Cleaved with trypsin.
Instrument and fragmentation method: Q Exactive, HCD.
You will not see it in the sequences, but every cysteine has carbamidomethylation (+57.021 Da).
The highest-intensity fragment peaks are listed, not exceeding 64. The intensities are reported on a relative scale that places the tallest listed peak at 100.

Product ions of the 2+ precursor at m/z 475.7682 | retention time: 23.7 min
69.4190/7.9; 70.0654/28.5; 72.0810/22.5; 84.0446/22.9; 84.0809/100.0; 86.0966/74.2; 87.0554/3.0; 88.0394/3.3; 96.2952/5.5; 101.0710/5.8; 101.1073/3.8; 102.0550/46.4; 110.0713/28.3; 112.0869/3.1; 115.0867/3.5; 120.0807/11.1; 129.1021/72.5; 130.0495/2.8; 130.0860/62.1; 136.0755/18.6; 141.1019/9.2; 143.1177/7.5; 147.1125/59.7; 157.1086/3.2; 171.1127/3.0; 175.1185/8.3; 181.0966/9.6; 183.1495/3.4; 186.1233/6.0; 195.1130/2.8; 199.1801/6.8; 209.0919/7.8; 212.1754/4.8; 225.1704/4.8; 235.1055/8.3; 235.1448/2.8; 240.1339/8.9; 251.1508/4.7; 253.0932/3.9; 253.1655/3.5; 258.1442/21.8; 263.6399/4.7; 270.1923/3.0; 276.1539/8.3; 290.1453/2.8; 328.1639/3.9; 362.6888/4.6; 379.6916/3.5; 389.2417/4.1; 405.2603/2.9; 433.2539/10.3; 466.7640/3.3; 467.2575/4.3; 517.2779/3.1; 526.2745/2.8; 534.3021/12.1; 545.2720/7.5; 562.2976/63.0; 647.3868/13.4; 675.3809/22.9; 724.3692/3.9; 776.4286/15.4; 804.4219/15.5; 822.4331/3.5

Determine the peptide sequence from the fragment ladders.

Precursor (2+) at m/z 475.7682: neutral mass 949.522 Da.

y series, C-terminal end first, starting from the mass of water plus a proton (19.018):
y1 147.1125: +128.0947 = K
y2 276.1539: +129.0414 = E
y3 389.2417: +113.0878 = L/I
How far from the last y ion to MH+? 561.29 = a gap that this step does not resolve

From a start of one proton (1.007), the b ions read from the N-terminal end:
b2 270.1923: +269.1850 = a mass that would fit L/I + R
b3 433.2539: +163.0616 = Y
b4 562.2976: +129.0437 = E
b5 675.3809: +113.0833 = L/I
b6 804.4219: +129.0410 = E
From the last b ion to the whole peptide (MH+ - H2O): 128.10 = K

Combined: [269.1850]YELEK. These steps give only the mass of each gap. Mass does not tell L from I, so L stands for either.

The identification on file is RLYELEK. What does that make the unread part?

RL weighs 269.185, for the gap of 269.1850.
Whole peptide: calculated 949.523 Da, measured 949.522.

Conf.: very high
Fragment assignments:
m/z 147.11: y1
m/z 276.15: y2
m/z 389.24: y3
m/z 270.19: b2
m/z 433.25: b3
m/z 562.30: b4
m/z 675.38: b5
m/z 804.42: b6
m/z 129.10: y1-H2O
m/z 130.09: y1-NH3
m/z 258.14: y2-H2O
m/z 253.17: b2-NH3
m/z 545.27: b4-NH3
m/z 405.26: a3
m/z 534.30: a4
m/z 647.39: a5
m/z 776.43: a6
m/z 466.76: p-H2O^2+
m/z 467.26: p-NH3^2+
m/z 84.04: immonium E-H2O
m/z 84.08: immonium K-NH3
m/z 86.10: immonium L/I
m/z 101.11: immonium K
m/z 102.06: immonium E
m/z 112.09: immonium R-NH3
m/z 136.08: immonium Y